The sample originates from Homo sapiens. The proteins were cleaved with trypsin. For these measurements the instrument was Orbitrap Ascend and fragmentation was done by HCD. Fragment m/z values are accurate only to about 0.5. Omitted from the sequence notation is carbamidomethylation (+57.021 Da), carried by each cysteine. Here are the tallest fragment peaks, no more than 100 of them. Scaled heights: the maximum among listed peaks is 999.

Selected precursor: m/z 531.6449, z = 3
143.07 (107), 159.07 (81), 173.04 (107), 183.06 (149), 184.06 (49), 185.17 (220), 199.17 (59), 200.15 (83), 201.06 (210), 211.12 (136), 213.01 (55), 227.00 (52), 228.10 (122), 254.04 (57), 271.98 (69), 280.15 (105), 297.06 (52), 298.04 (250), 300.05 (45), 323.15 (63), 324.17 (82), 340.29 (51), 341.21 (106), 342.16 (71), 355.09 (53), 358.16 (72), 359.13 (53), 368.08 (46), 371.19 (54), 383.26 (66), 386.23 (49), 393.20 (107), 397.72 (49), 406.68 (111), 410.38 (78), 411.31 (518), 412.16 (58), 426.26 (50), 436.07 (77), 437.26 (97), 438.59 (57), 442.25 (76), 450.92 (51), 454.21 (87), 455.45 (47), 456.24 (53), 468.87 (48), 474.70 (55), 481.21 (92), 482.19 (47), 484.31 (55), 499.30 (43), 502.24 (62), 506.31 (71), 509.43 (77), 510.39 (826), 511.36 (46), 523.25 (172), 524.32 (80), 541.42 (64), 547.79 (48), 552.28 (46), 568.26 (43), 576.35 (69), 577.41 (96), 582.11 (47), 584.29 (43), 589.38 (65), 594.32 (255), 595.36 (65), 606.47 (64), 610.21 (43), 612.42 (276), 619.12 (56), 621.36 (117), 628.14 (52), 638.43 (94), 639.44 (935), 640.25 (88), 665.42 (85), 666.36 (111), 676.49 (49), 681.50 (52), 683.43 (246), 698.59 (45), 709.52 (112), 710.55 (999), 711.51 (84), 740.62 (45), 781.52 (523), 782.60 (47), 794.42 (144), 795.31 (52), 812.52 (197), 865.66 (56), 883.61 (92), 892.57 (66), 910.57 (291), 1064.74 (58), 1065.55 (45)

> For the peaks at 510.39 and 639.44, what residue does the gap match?
Taking the difference yields 129.05, in agreement with glutamate (E), residue mass 129.04.

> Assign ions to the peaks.
185.17 y_1, 200.15 a_2, 211.12 b_2-NH3, 228.10 b_2, 280.15 y_2-H2O, 324.17 b_3-NH3, 341.21 b_3, 406.68 b_8(2+), 411.31 y_3, 412.16 y_3 M+1, 437.26 b_4-NH3, 442.25 b_9(2+), 454.21 b_4, 510.39 y_4, 511.36 y_4 M+1, 541.42 b_5, 594.32 b_6-H2O, 612.42 b_6, 621.36 y_5-H2O, 639.44 y_5, 640.25 y_5 M+1, 665.42 b_7-H2O, 683.43 b_7 or y_13(2+), 710.55 y_6, 711.51 y_6 M+1, 781.52 y_7, 782.60 y_7 M+1, 812.52 b_8, 883.61 b_9, 910.57 y_8

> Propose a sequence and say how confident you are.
{"QVLLSAAEAAEVILR[Label:13C(6)15N(4)]": "99%"}

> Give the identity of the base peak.
m/z 710.55 is y_6: the last 6 residues (AEVILR), charge 1+.

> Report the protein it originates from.
T-complex protein 1 subunit beta (CCT2, P78371), residues 502 to 516.

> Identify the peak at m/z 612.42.
The ion observed at m/z 612.42 is b_6. It represents the first 6 residues (QVLLSA), charge 1+.